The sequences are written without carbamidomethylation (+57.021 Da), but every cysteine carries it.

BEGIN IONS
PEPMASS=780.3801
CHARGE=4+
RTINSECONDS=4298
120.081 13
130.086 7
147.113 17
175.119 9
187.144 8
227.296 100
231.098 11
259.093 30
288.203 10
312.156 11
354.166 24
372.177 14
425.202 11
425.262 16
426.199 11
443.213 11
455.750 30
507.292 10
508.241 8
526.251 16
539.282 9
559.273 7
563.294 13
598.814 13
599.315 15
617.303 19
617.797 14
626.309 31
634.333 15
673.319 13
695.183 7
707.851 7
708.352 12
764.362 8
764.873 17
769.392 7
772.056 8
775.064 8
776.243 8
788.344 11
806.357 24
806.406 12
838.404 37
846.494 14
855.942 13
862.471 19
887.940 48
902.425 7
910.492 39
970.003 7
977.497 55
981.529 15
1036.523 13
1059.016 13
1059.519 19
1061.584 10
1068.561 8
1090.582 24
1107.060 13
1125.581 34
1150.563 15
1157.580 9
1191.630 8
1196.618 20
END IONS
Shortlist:
1. EELATFDPVDNIVFNM[+15.9949]AAGSAPM[+15.9949]QLHLR	99%
Modifications: oxidation on M16 and oxidation on M23 | Chemical formula: C136H212N36O44S2 | Calculated monoisotopic mass: 3117.4900 Da | Mass error: +0.4 ppm | Matched intensity: 60% | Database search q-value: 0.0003 | Protein's organism: Homo sapiens | Residues the ladder does not order: T5-D7, P8-V9, D10-I12, P22-L25
Marked peaks: Imm-F (120.081), y1 (175.119), a2 (231.098), b2 (259.093), y2 (288.203), DPV internal (312.156), b3-H2O (354.166), b3 (372.177), b4-H2O (425.202), y3 (425.262), PVDN internal (426.199), b4 (443.213), y7(2+) (455.750), b5-H2O (526.251), PVDNI internal (539.282), y15(3+) (559.273), y10(2+) (563.294), y11(2+) (598.814), y11(2+)+i (599.315), y12(2+) (634.333), b6-H2O (673.319), y13(2+) (707.851), y13(2+)+i (708.352), y14(2+) (764.873), b7-H2O (788.344), b7 (806.357), y15-CH4SO(2+) (806.406), y15(2+) (838.404), y7-CH4SO (846.494), y16-CH4SO(2+) (855.942), y16(2+) (887.940), y7 (910.492), y8 (981.529), y19(2+) (1059.016), y19(2+)+i (1059.519), y10-CH4SO (1061.584), y9 (1068.561), y10 (1125.581), y11 (1196.618)

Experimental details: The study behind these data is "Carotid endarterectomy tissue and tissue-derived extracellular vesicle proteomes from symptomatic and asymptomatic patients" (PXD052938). Sample: Homo sapiens. Protein digestion was performed with trypsin. How were the spectra acquired? On Orbitrap Exploris 480, using HCD.